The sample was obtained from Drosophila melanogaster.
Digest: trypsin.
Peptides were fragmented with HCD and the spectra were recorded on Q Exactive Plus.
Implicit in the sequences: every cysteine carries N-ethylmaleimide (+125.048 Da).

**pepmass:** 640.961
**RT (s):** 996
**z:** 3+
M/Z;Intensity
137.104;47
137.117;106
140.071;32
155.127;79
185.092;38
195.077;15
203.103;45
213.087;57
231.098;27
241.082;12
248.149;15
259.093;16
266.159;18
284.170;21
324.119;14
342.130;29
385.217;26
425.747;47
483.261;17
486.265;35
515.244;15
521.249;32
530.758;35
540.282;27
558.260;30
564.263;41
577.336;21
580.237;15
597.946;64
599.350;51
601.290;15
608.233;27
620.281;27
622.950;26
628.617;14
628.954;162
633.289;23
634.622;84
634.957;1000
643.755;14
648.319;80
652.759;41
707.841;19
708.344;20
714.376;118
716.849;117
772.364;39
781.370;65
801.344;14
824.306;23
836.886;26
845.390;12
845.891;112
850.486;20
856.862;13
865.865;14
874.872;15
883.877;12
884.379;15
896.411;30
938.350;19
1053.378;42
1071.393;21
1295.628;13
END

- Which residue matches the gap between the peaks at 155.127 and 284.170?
  Between the peaks lies a gap of 129.043, matching glutamate (E), for which the residue mass is 129.043.

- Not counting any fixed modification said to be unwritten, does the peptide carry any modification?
  The answer is yes: a heavy SILAC label on K10 and a heavy SILAC label on K16.

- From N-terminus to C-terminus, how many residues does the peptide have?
  16 residues long.

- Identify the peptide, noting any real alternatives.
  1. ETEEHSENDK(+8)DLTTEK(+8), probability 99%

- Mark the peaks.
  155.13 [y1]; 284.17 [y2]; 385.22 [y3]; 486.27 [y4]; 599.35 [y5]; 714.38 [y6]; 850.49 [y7]; 425.75 [y7^2+]; 483.26 [y8^2+]; 540.28 [y9^2+]; 1295.63 [y11]; 648.32 [y11^2+]; 716.85 [y12^2+]; 781.37 [y13^2+]; 521.25 [y13^3+]; 845.89 [y14^2+]; 564.26 [y14^3+]; 896.41 [y15^2+]; 597.95 [y15^3+]; 231.10 [b2]; 1071.39 [b9]; 883.88 [b15^2+]; 137.12 [y1-18]; 266.16 [y2-18]; 707.84 [y12-18^2+]; 772.36 [y13-18^2+]; 836.89 [y14-18^2+]; 213.09 [b2-18]; 342.13 [b3-18]; 608.23 [b5-18]; 824.31 [b7-18]; 938.35 [b8-18]; 1053.38 [b9-18]; 652.76 [b11-18^2+]; 874.87 [b15-18^2+]; 203.10 [a2]; 634.96 [precursor-18^3+]; 241.08 [internal EE-18]; 259.09 [internal EE]; 708.34 [y12-18^2+ isotope]; 884.38 [b15^2+ isotope]